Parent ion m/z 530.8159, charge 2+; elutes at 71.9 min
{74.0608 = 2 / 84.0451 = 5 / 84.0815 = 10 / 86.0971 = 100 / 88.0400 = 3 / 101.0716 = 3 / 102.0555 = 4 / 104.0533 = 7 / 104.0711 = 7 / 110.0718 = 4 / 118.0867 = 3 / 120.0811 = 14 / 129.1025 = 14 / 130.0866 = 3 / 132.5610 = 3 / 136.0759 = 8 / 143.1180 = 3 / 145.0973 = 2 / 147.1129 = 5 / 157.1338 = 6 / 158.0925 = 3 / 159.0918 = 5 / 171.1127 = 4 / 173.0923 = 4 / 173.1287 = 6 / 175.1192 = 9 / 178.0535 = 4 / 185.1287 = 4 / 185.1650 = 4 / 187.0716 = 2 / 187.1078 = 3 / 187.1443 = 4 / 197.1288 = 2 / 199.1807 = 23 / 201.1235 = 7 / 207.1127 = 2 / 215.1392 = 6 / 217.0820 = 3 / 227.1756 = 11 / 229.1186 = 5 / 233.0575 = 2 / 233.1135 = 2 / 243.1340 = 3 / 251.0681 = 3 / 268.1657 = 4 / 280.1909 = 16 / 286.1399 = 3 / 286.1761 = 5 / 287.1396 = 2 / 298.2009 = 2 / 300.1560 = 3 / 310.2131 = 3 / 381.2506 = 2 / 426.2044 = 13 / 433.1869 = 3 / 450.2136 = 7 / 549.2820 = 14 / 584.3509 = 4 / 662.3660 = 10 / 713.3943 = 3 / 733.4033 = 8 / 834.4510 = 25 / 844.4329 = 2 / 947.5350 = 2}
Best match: ILTAIVSGMR
Match confidence: 0.99
Mods: none
Monoisotopic mass: 1059.6111 Da
Matched intensity: 59%
Bonds covered: 7 of 9
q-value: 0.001
Order not fixed by the main ion series: S7-M9
Interpreted peaks:
  175.12 y1
  450.21 y4
  549.28 y5
  662.37 y6
  733.40 y7
  834.45 y8
  947.54 y9
  227.18 b2
  158.09 y1-NH3
  433.19 y4-NH3
  310.21 b3-H2O
  381.25 b4-H2O
  199.18 a2
  145.10 int(TA-CO)
  157.13 int(AI-CO)
  173.09 int(TA)
  185.13 int(AI)
  187.11 int(VS)
  187.14 int(LT-CO)
  197.13 int(LT-H2O)
  215.14 int(LT)
  268.17 int(LTA-H2O)
  286.18 int(LTA)
  74.06 immonium T
  86.10 immonium L/I
  104.05 immonium M

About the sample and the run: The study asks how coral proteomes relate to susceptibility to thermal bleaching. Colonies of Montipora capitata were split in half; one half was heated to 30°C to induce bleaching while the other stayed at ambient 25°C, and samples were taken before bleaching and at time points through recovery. Sample details: organism: Montipora capitata; material: coral tissue and skeletal matrix. Cleavage enzyme: trypsin. The instrument was Q Exactive, and the fragmentation method was HCD.